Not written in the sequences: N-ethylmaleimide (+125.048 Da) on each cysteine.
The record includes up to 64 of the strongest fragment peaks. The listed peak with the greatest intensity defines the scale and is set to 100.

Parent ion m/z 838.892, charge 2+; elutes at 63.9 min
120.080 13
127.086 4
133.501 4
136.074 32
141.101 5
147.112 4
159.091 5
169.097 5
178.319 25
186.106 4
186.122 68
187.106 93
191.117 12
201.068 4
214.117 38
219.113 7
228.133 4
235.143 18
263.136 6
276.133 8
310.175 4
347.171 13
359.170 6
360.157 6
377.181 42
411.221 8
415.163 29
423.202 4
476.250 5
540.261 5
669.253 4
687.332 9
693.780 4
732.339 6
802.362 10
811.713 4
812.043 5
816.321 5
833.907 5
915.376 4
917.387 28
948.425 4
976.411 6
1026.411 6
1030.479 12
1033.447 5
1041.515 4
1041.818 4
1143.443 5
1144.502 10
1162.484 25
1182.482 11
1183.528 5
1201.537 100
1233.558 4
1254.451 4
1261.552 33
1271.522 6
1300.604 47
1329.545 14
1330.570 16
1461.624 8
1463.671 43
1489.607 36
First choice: NVYVGNIDDFETYK
Confidence: 0.99
Close rivals: none in contention
Calculated mass: 1675.7730 Da
Intensity explained: 54%
Cleavages seen: 12 of 13
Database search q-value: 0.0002
Residues the ladder does not order: N1-V2
Peak assignments:
120.080 13 immonium F
127.086 4 unknown
133.501 4 unknown
136.074 32 immonium Y
141.101 5 unknown
147.112 4 y1
159.091 5 unknown
169.097 5 unknown
178.319 25 unknown
186.106 4 unknown
186.122 68 a2
187.106 93 unknown
191.117 12 unknown
201.068 4 unknown
214.117 38 b2
219.113 7 unknown
228.133 4 NI internal
235.143 18 VY-CO internal
263.136 6 VY internal
276.133 8 unknown
310.175 4 y2
347.171 13 unknown
359.170 6 b3-H2O
360.157 6 b3-NH3
377.181 42 b3
411.221 8 y3
415.163 29 unknown
423.202 4 unknown
476.250 5 b4
540.261 5 y4
669.253 4 unknown
687.332 9 y5
693.780 4 unknown
732.339 6 y12 2+
802.362 10 y6
811.713 4 unknown
812.043 5 unknown
816.321 5 unknown
833.907 5 unknown
915.376 4 unknown
917.387 28 y7
948.425 4 unknown
976.411 6 unknown
1026.411 6 unknown
1030.479 12 y8
1033.447 5 unknown
1041.515 4 unknown
1041.818 4 unknown
1143.443 5 unknown
1144.502 10 y9
1162.484 25 unknown
1182.482 11 unknown
1183.528 5 y10-H2O
1201.537 100 y10
1233.558 4 unknown
1254.451 4 unknown
1261.552 33 unknown
1271.522 6 unknown
1300.604 47 y11
1329.545 14 unknown
1330.570 16 unknown
1461.624 8 unknown
1463.671 43 y12
1489.607 36 unknown

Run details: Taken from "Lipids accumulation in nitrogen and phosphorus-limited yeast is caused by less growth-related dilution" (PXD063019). The study covers Yarrowia lipolytica and Rhodotorula toruloides. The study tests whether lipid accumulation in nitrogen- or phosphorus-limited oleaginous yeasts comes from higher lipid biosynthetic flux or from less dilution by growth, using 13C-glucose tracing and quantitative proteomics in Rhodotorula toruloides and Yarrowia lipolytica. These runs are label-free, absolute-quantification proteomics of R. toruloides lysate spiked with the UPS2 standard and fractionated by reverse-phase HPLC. The sample: strain: IFO0880; material: cells; method: label-free data-dependent acquisition, Orbitrap Fusion Lumos. enzyme=trypsin. Peptides were fragmented with HCD.